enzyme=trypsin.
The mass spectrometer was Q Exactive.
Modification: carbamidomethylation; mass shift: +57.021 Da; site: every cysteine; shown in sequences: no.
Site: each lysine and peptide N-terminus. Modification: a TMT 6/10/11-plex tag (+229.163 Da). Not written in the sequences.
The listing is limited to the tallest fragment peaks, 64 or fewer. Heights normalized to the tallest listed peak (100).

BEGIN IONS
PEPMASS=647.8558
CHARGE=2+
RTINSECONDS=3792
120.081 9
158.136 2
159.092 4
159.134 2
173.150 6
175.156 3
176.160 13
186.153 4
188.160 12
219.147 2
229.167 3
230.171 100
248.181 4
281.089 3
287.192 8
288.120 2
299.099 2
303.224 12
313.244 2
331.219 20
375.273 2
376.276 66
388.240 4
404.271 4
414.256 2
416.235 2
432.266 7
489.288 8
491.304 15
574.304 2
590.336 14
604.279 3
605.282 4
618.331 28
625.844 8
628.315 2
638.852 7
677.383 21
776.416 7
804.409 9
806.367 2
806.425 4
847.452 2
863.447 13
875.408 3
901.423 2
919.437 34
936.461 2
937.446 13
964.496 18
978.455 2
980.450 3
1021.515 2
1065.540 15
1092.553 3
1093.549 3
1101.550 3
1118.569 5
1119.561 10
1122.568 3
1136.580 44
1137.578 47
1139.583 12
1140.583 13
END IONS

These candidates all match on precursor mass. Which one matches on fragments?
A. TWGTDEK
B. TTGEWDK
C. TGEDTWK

B; TTGEWDK. Matches (b and y ions) = 4 for A, 12 for B and 5 for C.

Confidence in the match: 99%
Peak identities:
230.171 whole tag
376.276 y1
919.437 b6
618.331 b4
677.383 y3
331.219 b1
964.496 y6
491.304 y2
590.336 a4
863.447 y5
303.224 a1
804.409 b5
489.288 b3
432.266 b2
638.852 p-H2O++
776.416 a5
404.271 a2
806.425 y4
159.092 Imm-W
288.120 internal TGE
414.256 b2-H2O
901.423 b6-H2O